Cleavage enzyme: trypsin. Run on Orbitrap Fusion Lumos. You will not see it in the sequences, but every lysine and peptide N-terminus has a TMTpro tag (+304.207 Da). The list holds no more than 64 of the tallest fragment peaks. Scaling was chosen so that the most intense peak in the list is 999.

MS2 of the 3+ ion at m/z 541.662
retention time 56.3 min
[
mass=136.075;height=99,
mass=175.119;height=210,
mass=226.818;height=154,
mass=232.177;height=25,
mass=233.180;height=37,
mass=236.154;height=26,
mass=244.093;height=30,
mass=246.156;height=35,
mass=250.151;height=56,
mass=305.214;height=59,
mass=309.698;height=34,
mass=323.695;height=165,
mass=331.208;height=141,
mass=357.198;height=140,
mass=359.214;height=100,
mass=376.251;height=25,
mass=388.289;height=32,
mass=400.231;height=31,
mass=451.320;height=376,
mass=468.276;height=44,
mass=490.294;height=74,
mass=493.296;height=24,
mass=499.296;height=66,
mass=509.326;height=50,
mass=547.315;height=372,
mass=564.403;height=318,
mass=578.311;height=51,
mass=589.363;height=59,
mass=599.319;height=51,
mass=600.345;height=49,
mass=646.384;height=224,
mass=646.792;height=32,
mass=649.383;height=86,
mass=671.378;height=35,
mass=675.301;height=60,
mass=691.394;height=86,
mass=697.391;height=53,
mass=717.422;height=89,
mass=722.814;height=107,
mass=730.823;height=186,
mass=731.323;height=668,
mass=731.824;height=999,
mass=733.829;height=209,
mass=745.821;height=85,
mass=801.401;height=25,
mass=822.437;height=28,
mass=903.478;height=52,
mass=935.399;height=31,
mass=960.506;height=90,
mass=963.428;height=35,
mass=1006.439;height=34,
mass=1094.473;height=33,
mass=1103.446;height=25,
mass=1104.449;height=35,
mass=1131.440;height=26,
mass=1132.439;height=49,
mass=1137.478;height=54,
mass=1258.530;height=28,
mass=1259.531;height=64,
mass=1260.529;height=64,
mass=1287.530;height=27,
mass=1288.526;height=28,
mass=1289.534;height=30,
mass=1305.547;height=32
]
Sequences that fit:
1) AGNVAADGVIK, 99%
Theoretical neutral mass: 1621.9649 Da | Measured neutral mass: 1621.964 Da
What each peak is: 244.09: int ADG, 305.21: tag ion, 376.25: b1, 451.32: y1, 547.32: b3, 564.40: y2, 646.38: b4, 717.42: b5, 903.48: b7, 960.51: b8